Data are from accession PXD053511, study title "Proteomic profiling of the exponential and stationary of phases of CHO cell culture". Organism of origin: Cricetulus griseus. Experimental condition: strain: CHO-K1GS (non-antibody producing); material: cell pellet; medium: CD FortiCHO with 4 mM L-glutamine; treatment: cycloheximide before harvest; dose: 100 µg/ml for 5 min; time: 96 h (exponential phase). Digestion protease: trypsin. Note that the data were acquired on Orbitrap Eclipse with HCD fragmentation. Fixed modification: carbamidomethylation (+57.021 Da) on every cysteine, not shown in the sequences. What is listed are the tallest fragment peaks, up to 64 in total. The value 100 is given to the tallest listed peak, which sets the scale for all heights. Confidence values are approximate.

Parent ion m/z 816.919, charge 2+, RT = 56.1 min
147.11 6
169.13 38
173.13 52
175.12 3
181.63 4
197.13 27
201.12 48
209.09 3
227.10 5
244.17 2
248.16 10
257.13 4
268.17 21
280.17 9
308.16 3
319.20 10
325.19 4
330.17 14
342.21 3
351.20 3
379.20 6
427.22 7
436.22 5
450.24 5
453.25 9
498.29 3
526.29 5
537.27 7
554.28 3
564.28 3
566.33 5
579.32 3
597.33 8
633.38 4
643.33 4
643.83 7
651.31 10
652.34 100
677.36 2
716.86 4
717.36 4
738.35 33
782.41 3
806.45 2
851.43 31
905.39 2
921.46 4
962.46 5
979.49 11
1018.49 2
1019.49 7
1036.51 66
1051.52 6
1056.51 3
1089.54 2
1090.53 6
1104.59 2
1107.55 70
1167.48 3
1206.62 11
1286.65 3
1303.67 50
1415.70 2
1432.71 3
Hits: {"SLEPVAGQLSNSMATK": "very strong"}
Modified residues: none | Formula: C68H117N19O25S | Monoisotopic mass: 1631.8189 Da | Backbone bonds with an ion: 14 of 15 | Precursor neutral mass: 1631.823 Da
Marked peaks: 147.11 -> y1, 169.13 -> int. PV-CO, 173.13 -> a2, 197.13 -> int. PV, 201.12 -> b2, 209.09 -> int. EP-H2O, 227.10 -> int. EP, 248.16 -> y2, 257.13 -> int. AGQ, 268.17 -> int. PVA, 319.20 -> y3, 325.19 -> int. PVAG, 330.17 -> b3, 427.22 -> b4, 450.24 -> y4, 453.25 -> int. PVAGQ, 498.29 -> a5, 526.29 -> b5, 537.27 -> y5, 554.28 -> y11^2, 566.33 -> int. PVAGQL, 579.32 -> b6-H2O, 597.33 -> b6, 643.33 -> y13-H2O^2, 643.83 -> y13-NH3^2, 651.31 -> y6, 652.34 -> y13^2, 716.86 -> y14^2, 717.36 -> y14^2 13C, 738.35 -> y7, 782.41 -> b8, 851.43 -> y8, 962.46 -> y9-NH3, 979.49 -> y9, 1018.49 -> y10-H2O, 1019.49 -> y10-NH3, 1036.51 -> y10, 1089.54 -> y11-H2O, 1090.53 -> y11-NH3, 1107.55 -> y11, 1206.62 -> y12, 1286.65 -> y13-NH3, 1303.67 -> y13, 1432.71 -> y14